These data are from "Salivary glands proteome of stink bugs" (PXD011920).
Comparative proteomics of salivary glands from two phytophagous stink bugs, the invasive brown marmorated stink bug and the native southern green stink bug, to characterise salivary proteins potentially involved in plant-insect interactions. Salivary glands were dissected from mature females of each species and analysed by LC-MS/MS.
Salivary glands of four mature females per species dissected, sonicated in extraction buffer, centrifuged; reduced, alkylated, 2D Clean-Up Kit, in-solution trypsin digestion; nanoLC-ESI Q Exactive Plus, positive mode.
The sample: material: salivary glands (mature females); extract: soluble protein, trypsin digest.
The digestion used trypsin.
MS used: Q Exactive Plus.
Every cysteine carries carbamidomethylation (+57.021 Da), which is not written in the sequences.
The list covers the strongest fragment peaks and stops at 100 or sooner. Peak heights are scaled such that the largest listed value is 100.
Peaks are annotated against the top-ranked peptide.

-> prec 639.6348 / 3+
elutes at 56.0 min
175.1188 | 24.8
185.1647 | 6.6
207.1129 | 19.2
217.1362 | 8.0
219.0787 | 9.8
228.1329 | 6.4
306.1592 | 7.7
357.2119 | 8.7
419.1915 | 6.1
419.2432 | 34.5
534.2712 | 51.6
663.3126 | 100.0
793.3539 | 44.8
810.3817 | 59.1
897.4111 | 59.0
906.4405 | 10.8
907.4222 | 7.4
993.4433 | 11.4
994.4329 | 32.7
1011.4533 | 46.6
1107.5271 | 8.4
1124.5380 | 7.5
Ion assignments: 175.1188 y1 | 219.0787 MS internal | 228.1329 LN internal | 306.1592 y2 | 357.2119 b3 | 419.2432 y3 | 534.2712 y4 | 663.3126 y5 | 793.3539 b7 | 810.3817 y6 | 897.4111 y7 | 906.4405 b8 | 993.4433 y8-18 | 994.4329 y8-17 | 1011.4533 y8 | 1124.5380 y9
First choice: IKDMSSMLNSFEDLMR
Confidence: confident
Mods: none
Elemental formula: C80H133N21O27S3
Precursor mass error: -0.8 ppm
Explained intensity: 90%
Backbone bonds with an ion: 10 of 15
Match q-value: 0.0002
Measured neutral mass: 1915.883 Da
Order taken from the database: I1-D3, M4-M7